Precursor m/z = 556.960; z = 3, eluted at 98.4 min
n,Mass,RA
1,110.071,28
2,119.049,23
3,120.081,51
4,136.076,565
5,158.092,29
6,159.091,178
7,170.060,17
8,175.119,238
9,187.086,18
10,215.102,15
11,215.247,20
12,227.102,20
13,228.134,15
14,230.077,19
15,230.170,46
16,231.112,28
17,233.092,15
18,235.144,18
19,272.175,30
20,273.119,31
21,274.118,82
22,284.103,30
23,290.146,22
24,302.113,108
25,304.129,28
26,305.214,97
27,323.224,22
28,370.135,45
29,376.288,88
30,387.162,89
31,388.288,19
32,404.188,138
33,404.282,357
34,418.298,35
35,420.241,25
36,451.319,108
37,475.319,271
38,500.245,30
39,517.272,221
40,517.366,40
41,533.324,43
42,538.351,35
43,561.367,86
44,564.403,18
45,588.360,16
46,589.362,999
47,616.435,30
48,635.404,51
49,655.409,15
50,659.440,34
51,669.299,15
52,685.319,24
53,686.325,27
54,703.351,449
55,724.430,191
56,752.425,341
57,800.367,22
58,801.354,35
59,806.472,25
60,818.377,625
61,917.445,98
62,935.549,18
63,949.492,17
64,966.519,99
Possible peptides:
  (tmtpro)-VANYVDWINDR (99%)
Molecular formula: C69[13C]7H114N18[15N]2O22
Monoisotopic mass: 1667.8592 Da
Explained intensity: 85%
Cleavages seen: 10 of 10
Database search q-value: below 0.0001
From protein: Hepatocyte growth factor activator serine protease (Hgfac, Q9R098)
Taxon: Mus musculus
Order taken from the database: none
Identified fragments:
| m/z | ion |
|---|---|
| 175.12 | y1 |
| 290.15 | y2 |
| 404.19 | y3 |
| 517.27 | y4 |
| 703.35 | y5 |
| 818.38 | y6 |
| 917.45 | y7 |
| 404.28 | b1 |
| 475.32 | b2 |
| 589.36 | b3 |
| 752.43 | b4 |
| 966.52 | b6 |
| 158.09 | y1-NH3 |
| 273.12 | y2-NH3 |
| 387.16 | y3-NH3 |
| 500.25 | y4-NH3 |
| 686.33 | y5-NH3 |
| 800.37 | y6-H2O |
| 801.35 | y6-NH3 |
| 949.49 | b6-NH3 |
| 376.29 | a1 |
| 561.37 | a3 |
| 724.43 | a4 |
| 215.10 | VD internal |
| 228.13 | IN internal |
| 230.08 | ND internal |
| 274.12 | DW-CO internal |
| 302.11 | DW internal |
| 136.08 | Y immonium |
| 159.09 | W immonium |
| 305.21 | intact tag |

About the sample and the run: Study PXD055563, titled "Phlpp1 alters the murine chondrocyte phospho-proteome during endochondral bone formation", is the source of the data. This sample is of Mus musculus origin. Experimental condition: material: chondrocytes; extract: total protein (unenriched); fraction: 05. Protease: trypsin. The instrument used was Orbitrap Fusion Lumos.